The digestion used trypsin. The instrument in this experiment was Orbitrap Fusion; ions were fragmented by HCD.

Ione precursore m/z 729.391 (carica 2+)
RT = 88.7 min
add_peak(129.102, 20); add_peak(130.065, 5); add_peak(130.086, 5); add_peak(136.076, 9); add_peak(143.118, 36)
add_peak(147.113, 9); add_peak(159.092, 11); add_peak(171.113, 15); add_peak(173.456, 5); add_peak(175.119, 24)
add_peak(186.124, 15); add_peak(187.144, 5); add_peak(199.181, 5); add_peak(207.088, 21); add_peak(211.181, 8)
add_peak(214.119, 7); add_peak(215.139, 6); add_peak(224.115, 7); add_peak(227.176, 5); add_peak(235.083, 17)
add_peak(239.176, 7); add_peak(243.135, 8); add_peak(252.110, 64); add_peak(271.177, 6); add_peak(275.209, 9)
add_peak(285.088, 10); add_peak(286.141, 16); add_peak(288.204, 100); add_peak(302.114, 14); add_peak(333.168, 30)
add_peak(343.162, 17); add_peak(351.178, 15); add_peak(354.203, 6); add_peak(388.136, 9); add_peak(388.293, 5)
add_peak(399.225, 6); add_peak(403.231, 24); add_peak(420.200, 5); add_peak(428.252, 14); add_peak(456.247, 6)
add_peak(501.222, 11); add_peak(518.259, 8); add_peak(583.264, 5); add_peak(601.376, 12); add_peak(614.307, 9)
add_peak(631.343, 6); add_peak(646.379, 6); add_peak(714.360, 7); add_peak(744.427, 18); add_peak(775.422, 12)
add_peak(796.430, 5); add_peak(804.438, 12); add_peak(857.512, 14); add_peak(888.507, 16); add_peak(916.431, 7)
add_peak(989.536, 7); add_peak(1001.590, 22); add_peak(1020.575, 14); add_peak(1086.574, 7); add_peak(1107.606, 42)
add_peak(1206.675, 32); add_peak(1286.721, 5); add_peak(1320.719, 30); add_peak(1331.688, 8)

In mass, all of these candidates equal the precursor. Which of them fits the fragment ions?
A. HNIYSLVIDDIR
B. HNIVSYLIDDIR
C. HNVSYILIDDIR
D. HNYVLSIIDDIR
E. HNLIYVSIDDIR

Selected: C, HNVSYILIDDIR.

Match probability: 0.99
Marked peaks:
y2	288.204
b2	252.110
y9	1107.606
y10	1206.675
y11	1320.719
b3-H2O	333.168
y3	403.231
y1	175.119
y6	744.427
b2-NH3	235.083
b3	351.178
NV-CO internal	186.124
y7	857.512
y8	1020.575
Imm-Y	136.076
y4	518.259
a2	224.115
b6	714.360
NV internal	214.119
y5	631.343
y2-NH3	271.177
b4-H2O	420.200
IL internal	227.176
IL-CO internal	199.181
b5-H2O	583.264
Another precursor seems to contribute: GIDGILIEEEIKK, charge 2, m/z 728.92; its peaks: y1 147.113, b2 171.113, y2 275.209, b3 286.141, b4 343.162, y3 388.293, b5 456.247, y5 646.379, y6 775.422, y7 888.507, y8 1001.590, y11 1286.721